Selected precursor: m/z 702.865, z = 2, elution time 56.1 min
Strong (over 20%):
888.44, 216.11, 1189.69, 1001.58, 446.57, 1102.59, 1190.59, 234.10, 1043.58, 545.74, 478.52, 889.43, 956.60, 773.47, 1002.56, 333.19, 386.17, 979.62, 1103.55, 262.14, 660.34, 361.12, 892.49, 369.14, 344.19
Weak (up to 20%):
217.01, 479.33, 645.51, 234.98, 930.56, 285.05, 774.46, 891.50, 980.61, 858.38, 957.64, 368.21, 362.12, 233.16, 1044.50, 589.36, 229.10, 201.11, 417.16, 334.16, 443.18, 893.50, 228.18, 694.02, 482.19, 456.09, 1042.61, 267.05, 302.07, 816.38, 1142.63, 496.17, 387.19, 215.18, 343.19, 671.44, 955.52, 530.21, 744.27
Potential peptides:
1. NTSTIDLDVIGEK	99%
Molecular formula: C59H101N15O24
Theoretical neutral mass: 1403.7144 Da
Bonds covered: 7 of 12
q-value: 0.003
Termini: one end was not made by the enzyme
Order taken from the database: N1-T2, D8-I10, G11-K13
Peak assignments:
mz,ion
216.11,b2
285.05,b3-H2O
333.19,y3
386.17,b4-H2O
660.34,y6
694.02,p-H2O^2
773.47,y7
774.46,y7 iso1
888.44,y8
889.43,y8 iso1
1001.58,y9
1002.56,y9 iso1
1102.59,y10
1103.55,y10 iso1
1189.69,y11
1190.59,y11 iso1

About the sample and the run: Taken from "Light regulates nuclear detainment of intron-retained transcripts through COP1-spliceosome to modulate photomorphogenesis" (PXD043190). The biological material was derived from Arabidopsis thaliana. Conditions of this sample: genotype: DCS5 overexpression (YFP tag); treatment: immunoprecipitation bait DCS5 (YFP tag). Digestion: trypsin. Fragmentation was carried out by HCD, with Orbitrap Fusion as the instrument. The fragment scans are low resolution (about ±0.5 m/z).